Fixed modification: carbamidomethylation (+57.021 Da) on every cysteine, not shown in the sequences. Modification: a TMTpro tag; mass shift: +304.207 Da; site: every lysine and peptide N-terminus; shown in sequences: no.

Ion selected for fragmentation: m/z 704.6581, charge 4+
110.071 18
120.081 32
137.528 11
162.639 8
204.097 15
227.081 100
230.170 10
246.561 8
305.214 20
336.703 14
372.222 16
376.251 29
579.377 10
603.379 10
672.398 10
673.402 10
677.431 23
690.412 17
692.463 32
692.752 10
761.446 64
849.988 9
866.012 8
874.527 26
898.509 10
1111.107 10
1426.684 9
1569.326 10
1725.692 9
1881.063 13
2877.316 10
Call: AINSAIFPGIQGGPLM(ox)HVIAGK, probability 0.90
Formula: C116[13C]14H213N29[15N]4O33S; Precursor mass error: -1.5 ppm; Share of listed intensity explained: 46%; Bond coverage: 7 of 21; Measured neutral mass: 2814.603 Da; Order taken from the database: I2-N3, F7-V18, A20-K22
Matched peaks: 110.071 -> imm. H; 120.081 -> imm. F; 305.214 -> tag ion; 376.251 -> b_1; 579.377 -> y_3; 603.379 -> b_3; 672.398 -> b_4-H2O; 690.412 -> b_4; 692.463 -> y_4; 761.446 -> b_5; 874.527 -> b_6

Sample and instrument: Proteolysis: trypsin. Recorded on Orbitrap Exploris 480. Fragment peaks have been charge-reduced to 1+ wherever their charge could be determined.